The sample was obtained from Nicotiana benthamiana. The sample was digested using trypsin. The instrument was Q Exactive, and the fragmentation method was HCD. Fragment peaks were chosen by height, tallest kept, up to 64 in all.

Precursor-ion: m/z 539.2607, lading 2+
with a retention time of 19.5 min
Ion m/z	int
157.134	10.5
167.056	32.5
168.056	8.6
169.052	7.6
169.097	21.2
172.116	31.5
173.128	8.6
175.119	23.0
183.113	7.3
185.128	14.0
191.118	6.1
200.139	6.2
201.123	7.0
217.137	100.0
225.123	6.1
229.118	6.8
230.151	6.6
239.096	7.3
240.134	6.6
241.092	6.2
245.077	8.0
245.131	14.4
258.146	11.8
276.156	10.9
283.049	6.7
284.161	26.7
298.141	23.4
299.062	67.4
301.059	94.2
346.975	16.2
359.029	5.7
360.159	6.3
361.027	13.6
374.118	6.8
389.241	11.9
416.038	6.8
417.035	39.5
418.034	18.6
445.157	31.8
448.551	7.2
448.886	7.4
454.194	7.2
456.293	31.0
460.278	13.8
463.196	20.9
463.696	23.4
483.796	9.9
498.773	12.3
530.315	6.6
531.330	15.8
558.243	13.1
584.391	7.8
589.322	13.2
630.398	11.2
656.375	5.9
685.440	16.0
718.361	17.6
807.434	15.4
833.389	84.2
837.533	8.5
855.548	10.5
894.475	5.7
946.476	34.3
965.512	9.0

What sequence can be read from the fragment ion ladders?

The precursor, m/z 539.2607 with charge state 2+, has neutral mass 1076.507 Da.

From the C-terminus, the y series, with water plus one proton (19.018) as its origin:
y2 276.156: +257.138 = a gap (could be E + K, or R + T, in either order)
y3 389.241: +113.085 = L/I
y4 460.278: +71.037 = A
y5 589.322: +129.044 = E
y6 718.361: +129.039 = E
y7 833.389: +115.028 = D
y8 946.476: +113.087 = L/I
Beyond the last y ion, up to the whole peptide (MH+): 131.04 = M

The b-ion series, read from the N-terminus, with a start of 1.007 (one proton):
b2 245.131: +244.124 = a gap (could be F + P, or L/I + M, in either order)
b3 360.159: +115.028 = D

That gives MLDEEAL[gap 257.138]; these steps do not settle the rest. Any L could be I.

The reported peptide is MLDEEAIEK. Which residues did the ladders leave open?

257.138 Da is EK, whose residues add up to 257.138.
Peptide mass: 1076.506 Da (calculated).

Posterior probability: 99%
Assignments:
ion	m/z
y2	276.156
y3	389.241
y4	460.278
y5	589.322
y6	718.361
y7	833.389
y8	946.476
b2	245.131
b3	360.159
y2-18	258.146
a2	217.137
internal DEE	374.118
internal DEEA	445.157